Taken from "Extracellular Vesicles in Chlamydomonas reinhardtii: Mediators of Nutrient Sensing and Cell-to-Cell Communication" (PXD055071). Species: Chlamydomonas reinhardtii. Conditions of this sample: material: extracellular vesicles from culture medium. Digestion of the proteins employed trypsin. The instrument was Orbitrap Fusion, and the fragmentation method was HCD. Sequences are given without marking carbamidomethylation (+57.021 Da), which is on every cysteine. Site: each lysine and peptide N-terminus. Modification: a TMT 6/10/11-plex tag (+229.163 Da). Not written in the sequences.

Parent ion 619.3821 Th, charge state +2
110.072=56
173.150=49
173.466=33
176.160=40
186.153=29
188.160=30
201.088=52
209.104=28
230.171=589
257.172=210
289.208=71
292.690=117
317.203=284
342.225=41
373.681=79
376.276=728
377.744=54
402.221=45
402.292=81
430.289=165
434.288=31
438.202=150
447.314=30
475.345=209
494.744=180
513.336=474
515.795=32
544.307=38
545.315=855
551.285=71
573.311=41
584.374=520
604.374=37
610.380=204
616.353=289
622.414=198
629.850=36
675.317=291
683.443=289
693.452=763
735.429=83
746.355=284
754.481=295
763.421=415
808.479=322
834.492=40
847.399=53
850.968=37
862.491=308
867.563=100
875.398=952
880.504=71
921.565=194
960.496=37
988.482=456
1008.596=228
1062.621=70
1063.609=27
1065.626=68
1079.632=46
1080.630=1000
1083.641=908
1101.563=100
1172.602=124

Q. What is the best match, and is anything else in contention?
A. SIDAFVK
Chance of being right: 99%

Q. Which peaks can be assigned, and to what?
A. 230.171 -> intact tag; 289.208 -> a1; 317.203 -> b1; 376.276 -> y1; 402.292 -> a2; 430.289 -> b2; 475.345 -> y2; 545.315 -> b3; 610.380 -> prec-H2O^2; 616.353 -> b4; 622.414 -> y3; 693.452 -> y4; 735.429 -> a5; 763.421 -> b5; 808.479 -> y5; 834.492 -> a6; 862.491 -> b6; 921.565 -> y6

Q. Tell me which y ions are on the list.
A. y1, y2, y3, y4, y5 and y6.

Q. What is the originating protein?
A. Cyanobacterial aminoacyl-tRNA synthetase CAAD domain-containing protein (CHLRE_10g433950v5, A8IAW5), residues 139 to 145.

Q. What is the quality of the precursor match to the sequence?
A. Error +1.0 ppm vs. calculated m/z 619.3815.